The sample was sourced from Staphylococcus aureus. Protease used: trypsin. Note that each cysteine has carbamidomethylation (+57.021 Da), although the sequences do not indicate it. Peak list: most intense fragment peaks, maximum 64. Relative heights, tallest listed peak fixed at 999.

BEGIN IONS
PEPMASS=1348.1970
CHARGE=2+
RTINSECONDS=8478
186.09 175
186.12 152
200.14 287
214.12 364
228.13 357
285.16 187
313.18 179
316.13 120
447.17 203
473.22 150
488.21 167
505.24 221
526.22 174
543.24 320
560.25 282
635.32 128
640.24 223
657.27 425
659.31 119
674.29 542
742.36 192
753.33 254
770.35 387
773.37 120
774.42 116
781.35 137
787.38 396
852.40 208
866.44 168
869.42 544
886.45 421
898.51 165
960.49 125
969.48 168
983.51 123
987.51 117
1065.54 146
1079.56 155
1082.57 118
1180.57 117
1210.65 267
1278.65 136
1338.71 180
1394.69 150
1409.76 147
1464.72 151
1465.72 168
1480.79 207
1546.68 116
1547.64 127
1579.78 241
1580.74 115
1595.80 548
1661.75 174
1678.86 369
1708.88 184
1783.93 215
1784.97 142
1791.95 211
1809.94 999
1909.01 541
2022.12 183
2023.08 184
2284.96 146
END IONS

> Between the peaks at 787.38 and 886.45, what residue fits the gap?
The gap equals 99.07 and corresponds to valine (V), which has a residue mass of 99.07.

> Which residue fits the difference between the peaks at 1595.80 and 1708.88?
The spacing comes out at 113.08. That corresponds to leucine or isoleucine (L/I), residue mass 113.08.

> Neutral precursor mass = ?
2694.379 Da, found by subtracting 1.00728 from the m/z and multiplying the difference by 2.

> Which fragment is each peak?
* 1210.65 = y11
* 1338.71 = y12 +Q
* 1409.76 = y13 +A
* 1480.79 = y14 +A
* 1595.80 = y15 +D
* 1708.88 = y16 +I
* 1809.94 = y17 +T
* 1909.01 = y18 +V
* 2022.12 = y19 +L
* 228.13 = b2 +NI
* 543.24 = b5 +SNN
* 674.29 = b6 +M
* 787.38 = b7 +L
* 886.45 = b8 +V
* 987.51 = b9 +T
* 1783.93 = b17
* 1791.95 = y17-H2O
* 526.22 = b5-NH3
* 657.27 = b6-NH3
* 770.35 = b7-NH3
* 869.42 = b8-NH3
* 969.48 = b9-H2O
* 1082.57 = b10-H2O
* 200.14 = a2
* 186.09 = int. QG
* 186.12 = int. GK
* 214.12 = int. NV
* 285.16 = int. ANV
* 316.13 = int. SNN
* 447.17 = int. SNNM
* 473.22 = int. NNML

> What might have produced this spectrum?
NISNNMLVTIDAAQGKIFEGYANVL 99%

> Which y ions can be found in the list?
y11, y12, y13, y14, y15, y16, y17, y18 and y19.

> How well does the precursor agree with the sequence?
m/z (calc) = 1348.1916; error = +4.0 ppm.

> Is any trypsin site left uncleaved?
1 missed: after K16.